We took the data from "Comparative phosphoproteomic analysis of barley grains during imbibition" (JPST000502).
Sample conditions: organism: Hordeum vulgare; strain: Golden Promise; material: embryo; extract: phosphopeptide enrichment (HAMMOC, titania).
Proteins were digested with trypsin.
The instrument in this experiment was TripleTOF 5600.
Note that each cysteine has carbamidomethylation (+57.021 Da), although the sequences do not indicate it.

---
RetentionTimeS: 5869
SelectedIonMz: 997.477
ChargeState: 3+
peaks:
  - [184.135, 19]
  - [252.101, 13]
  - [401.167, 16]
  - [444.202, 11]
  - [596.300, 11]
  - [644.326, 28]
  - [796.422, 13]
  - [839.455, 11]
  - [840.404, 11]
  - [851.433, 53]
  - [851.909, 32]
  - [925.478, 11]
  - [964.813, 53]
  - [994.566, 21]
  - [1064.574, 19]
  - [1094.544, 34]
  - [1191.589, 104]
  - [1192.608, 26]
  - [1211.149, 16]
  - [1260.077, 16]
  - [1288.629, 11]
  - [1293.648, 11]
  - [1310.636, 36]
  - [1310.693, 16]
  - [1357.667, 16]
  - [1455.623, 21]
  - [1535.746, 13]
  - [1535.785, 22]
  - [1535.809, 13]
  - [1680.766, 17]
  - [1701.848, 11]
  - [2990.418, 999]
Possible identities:
  AAEEAPKVEEQKPQPS(ph)PPPQQPAAEEK (good, 90%)
Modified residues: phosphorylation on S16
Elemental formula: C126H201N34O48P
Calculated monoisotopic mass: 2989.4070 Da
Bonds covered: 8 of 26
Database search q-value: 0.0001
Residues the ladder does not order: A1-E4, A5-V8, E10-K12, P13-Q14, P15-S16, P18-Q21, P22-K27
Fragment ions: 401.17 b4, 596.30 y11++, 644.33 y6, 796.42 b8, 851.43 b16-H3PO4++, 925.48 b9, 964.81 precursor-H3PO4+++, 1094.54 y10, 1191.59 y11, 1293.65 b12-NH3, 1310.64 b12, 1357.67 y13-H3PO4, 1455.62 y13, 1535.79 b14, 1680.77 y15, 1701.85 b16-H3PO4, 2990.42 precursor